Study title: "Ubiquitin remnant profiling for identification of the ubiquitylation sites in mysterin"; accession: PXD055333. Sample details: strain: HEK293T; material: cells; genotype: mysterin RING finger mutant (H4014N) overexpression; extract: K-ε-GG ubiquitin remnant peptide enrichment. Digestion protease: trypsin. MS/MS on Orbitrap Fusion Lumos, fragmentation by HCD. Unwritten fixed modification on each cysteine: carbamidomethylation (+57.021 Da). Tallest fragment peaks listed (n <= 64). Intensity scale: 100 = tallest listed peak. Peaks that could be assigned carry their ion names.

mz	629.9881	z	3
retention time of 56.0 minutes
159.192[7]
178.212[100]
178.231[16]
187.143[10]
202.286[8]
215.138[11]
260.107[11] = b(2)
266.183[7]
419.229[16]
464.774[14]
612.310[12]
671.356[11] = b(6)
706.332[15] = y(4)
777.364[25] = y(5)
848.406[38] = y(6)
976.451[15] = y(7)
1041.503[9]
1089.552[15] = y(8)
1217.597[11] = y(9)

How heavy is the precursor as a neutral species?
By the relation M = (m/z − 1.00728) × 3, M is 1886.942 Da.

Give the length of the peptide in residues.
15 residues.

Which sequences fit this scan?
1) MQQALVQLQAACEK[GG]R: 0.99